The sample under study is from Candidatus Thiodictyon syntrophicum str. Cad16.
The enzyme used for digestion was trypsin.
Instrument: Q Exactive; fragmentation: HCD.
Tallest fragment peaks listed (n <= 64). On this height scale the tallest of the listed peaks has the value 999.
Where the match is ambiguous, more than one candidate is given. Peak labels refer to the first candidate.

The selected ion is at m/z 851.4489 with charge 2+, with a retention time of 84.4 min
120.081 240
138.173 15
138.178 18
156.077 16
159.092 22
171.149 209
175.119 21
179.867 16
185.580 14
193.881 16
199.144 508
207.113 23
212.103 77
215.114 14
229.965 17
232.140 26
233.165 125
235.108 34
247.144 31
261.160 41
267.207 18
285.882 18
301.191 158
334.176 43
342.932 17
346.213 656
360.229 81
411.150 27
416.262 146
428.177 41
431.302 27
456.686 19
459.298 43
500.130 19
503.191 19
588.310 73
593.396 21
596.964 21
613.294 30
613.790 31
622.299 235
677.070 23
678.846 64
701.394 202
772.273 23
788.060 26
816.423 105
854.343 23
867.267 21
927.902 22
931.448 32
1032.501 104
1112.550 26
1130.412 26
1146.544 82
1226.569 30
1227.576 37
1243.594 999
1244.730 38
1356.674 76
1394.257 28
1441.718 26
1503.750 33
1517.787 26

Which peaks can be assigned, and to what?
y1 +R 175.119 | y2 +G 232.140 | y4 +AI 416.262 | y6 +GD 588.310 | y7 +L 701.394 | y8 +D 816.423 | y9 +D 931.448 | y10 +T 1032.501 | y11 +N 1146.544 | y12 +P 1243.594 | y12++ 622.299 | y13 +L 1356.674 | y13++ 678.846 | y14 +F 1503.750 | b2 +VV 199.144 | b3 +F 346.213 | b4 +L 459.298 | y2-NH3 215.114 | y12-NH3 1226.569 | y12-H2O++ 613.294 | y12-NH3++ 613.790 | a2 171.149 | a4 431.302 | int PN 212.103 | int FL-CO 233.165 | int VF 247.144 | int FL 261.160 | int VFL 360.229 | int PNTD 428.177 | Imm-F 120.081 | y12-NH3 iso1 1227.576

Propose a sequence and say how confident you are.
1) VVFLPNTDDLGDAIGR	very strong

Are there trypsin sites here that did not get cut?
No.

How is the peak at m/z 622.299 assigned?
The peak at m/z 622.299 is the ion y12++, which here means the last 12 residues (PNTDDLGDAIGR), charge 2+.